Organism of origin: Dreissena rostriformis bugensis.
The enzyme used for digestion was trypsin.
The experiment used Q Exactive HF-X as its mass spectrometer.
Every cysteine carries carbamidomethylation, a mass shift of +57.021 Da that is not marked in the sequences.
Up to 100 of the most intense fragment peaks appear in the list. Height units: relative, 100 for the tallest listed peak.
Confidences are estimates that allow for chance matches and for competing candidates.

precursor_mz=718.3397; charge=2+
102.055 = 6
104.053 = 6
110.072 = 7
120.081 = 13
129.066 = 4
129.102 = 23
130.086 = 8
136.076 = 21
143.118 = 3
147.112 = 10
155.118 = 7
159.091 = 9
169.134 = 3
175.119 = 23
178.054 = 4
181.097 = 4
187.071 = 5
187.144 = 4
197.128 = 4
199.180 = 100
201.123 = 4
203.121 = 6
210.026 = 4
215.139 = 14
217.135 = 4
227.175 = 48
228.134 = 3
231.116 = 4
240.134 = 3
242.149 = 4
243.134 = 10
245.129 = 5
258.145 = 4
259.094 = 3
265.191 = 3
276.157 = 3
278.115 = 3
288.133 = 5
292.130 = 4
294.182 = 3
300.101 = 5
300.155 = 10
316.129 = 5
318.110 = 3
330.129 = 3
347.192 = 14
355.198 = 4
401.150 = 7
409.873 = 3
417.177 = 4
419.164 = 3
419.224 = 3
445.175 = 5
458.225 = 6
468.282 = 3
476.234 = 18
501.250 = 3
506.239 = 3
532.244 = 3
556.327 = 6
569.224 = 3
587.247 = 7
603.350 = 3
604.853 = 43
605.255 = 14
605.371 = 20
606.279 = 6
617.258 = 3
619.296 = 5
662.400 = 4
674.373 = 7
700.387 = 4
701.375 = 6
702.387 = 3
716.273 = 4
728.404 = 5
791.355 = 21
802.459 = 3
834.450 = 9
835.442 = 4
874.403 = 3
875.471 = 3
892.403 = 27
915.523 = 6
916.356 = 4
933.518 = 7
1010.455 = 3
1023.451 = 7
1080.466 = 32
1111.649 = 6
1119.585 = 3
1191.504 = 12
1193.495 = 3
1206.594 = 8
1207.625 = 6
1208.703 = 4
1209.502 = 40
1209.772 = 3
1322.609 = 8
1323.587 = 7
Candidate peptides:
1. ILEGMTWEEAEK	99%
Calculated mass: 1434.6701 Da | Intensity explained: 54% | Backbone bonds with an ion: 9 of 11 | From protein: Class II aldolase/adducin N-terminal domain-containing protein (DPMN_165753, A0A9D4ITJ5) | Residues: 365-376 | Stretches of unproven order: W7-E8
Peak labels:
102.055,E immonium
104.053,M immonium
129.102,y1-H2O
130.086,y1-NH3
147.112,y1
159.091,W immonium
187.071,internal EG
199.180,a2
215.139,internal LE-CO
227.175,b2
243.134,internal LE
258.145,y2-H2O
259.094,internal EE
276.157,y2
288.133,internal TW
300.101,internal EGM-H2O
300.155,internal LEG
316.129,internal WE
318.110,internal EGM
330.129,internal EEA
347.192,y3
417.177,internal TWE
458.225,y4-H2O
476.234,y4
605.255,y10(2+)
791.355,y6
892.403,y7
1023.451,y8
1080.466,y9
1191.504,y10-H2O
1209.502,y10